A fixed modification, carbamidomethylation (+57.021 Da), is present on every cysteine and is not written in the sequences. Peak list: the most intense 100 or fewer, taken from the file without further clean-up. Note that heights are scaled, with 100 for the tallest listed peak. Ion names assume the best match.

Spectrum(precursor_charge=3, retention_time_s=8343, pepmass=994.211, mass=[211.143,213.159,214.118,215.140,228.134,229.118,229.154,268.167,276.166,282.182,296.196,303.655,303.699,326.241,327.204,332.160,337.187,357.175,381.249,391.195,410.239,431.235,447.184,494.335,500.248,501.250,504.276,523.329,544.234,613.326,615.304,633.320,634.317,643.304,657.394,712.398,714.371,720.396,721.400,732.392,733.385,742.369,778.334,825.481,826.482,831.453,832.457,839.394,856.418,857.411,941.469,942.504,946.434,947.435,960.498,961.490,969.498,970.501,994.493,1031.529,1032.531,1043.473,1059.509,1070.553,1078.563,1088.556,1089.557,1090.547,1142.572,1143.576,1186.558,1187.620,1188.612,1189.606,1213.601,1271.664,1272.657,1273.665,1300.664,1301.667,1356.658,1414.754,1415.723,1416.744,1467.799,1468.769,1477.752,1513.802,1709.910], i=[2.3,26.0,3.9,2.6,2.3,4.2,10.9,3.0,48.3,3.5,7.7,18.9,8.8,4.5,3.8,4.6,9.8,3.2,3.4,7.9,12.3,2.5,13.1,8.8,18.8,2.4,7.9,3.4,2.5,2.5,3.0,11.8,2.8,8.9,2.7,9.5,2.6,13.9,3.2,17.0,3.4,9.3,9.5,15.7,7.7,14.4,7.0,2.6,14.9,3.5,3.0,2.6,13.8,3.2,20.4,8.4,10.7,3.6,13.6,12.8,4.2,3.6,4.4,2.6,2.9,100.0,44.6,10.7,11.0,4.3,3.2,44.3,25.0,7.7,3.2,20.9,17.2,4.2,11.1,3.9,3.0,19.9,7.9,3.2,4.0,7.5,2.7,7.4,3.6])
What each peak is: [(211.143, "internal-LP"), (213.159, "b2"), (214.118, "internal-VN"), (228.134, "internal-NL"), (229.118, "internal-EV"), (276.166, "y2"), (282.182, "internal-LPA"), (296.196, "internal-PVV"), (326.241, "b3"), (327.204, "internal-VNL"), (332.160, "internal-PAY"), (337.187, "internal-PAPA"), (357.175, "internal-VGAE"), (391.195, "y3"), (410.239, "internal-PVVN"), (447.184, "internal-PGYE"), (494.335, "b5"), (500.248, "internal-PAPAY"), (501.250, "internal-PAPAY isotope"), (504.276, "y4"), (615.304, "y5-H2O"), (633.320, "y5"), (643.304, "internal-PGYEPV"), (714.371, "y6-H2O"), (732.392, "y6"), (825.481, "b8"), (826.482, "b8 isotope"), (831.453, "y7"), (832.457, "y7 isotope"), (960.498, "y8"), (1031.529, "y9"), (1032.531, "y9 isotope"), (1070.553, "y10-H2O"), (1078.563, "y20(2+)"), (1088.556, "y10"), (1089.557, "y10 isotope"), (1187.620, "y11"), (1271.664, "b12"), (1272.657, "b12 isotope"), (1273.665, "b12 2nd isotope"), (1414.754, "y13"), (1467.799, "b14"), (1513.802, "y14")]
First choice: VLLPAPAYPGYEPVVNLVGAEVVEIDTR, probability 0.90
Share of listed intensity explained: 66%
Backbone bonds with an ion: 17 of 27
From protein: Aminotransferase (IGS65_007805, A0AAX1K1Z3)
Precursor neutral mass: 2979.611 Da
Residues whose order the peaks leave open: V1-L2, P4-A5, P6-Y8, P9-E12, P13-V14, N16-L17, T27-R28

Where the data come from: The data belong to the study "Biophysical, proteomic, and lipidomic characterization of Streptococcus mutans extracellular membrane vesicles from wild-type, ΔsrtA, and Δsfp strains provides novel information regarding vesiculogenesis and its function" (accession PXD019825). The origin of the sample is Streptococcus mutans serotype C. Proteins were subjected to digestion with trypsin. These spectra were measured on Q Exactive HF.